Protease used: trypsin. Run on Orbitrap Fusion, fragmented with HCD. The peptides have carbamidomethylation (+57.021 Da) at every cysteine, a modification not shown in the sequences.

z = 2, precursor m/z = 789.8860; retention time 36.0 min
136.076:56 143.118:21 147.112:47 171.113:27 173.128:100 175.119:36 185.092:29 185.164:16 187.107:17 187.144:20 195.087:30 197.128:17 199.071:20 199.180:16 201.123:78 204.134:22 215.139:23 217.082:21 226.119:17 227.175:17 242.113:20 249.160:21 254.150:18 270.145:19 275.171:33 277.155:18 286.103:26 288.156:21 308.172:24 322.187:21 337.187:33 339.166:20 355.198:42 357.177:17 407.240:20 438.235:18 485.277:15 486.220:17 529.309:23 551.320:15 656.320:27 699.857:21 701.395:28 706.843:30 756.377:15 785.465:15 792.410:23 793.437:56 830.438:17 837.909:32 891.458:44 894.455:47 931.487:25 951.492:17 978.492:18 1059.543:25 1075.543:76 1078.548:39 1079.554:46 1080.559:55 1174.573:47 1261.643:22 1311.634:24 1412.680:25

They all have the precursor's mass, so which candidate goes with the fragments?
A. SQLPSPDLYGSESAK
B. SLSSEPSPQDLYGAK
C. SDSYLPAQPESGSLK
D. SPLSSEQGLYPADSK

B, SLSSEPSPQDLYGAK. Matched b and y ions stand at 1 for A, 9 for B, 1 for C and 3 for D.

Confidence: high, 99%
Peak labels:
- 136.076: Imm-Y
- 147.112: y1
- 173.128: a2
- 201.123: b2
- 270.145: b3-H2O
- 275.171: y3
- 288.156: b3
- 357.177: b4-H2O
- 438.235: y4
- 486.220: b5-H2O
- 551.320: y5
- 891.458: y8
- 978.492: y9
- 1075.543: y10